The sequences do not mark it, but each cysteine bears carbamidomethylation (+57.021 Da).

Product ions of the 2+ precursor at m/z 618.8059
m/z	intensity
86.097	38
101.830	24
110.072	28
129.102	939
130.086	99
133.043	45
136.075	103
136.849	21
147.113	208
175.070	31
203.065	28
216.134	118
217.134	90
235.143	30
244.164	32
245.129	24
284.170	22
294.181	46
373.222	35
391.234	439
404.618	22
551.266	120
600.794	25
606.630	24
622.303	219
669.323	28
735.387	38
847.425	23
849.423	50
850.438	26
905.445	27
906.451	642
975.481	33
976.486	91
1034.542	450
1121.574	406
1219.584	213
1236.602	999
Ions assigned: 86.097 imm. L/I, 129.102 y1-H2O, 130.086 y1-NH3, 133.043 imm. C(cam), 147.113 y1, 175.070 a2, 203.065 b2, 216.134 int SK, 217.134 int PF-CO, 245.129 int PF, 294.181 y2, 373.222 y3-H2O, 391.234 y3, 551.266 y4, 622.303 y5, 669.323 b7-NH3, 735.387 y6, 849.423 y7, 906.451 y8, 1034.542 y9, 1121.574 y10, 1236.602 precursor
Top hit: DSKGNLACPFK
Confidence: 99%
PTMs: only the fixed ones | Calculated monoisotopic mass: 1235.5969 Da | Mass error: +0.3 ppm | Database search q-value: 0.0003 | From protein: Uncharacterized protein (NEMVEDRAFT_v1g248489, A7T1D0) | Protein positions: 43-53 | Organism: Nematostella vectensis | Neutral mass: 1235.597 Da | Residues whose order the peaks leave open: none

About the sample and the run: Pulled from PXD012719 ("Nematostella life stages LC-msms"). The material is from Nematostella vectensis. The enzyme used for digestion was trypsin. Data were collected on Q Exactive. Fragments with a clear isotope pattern were recalculated as singly charged ions.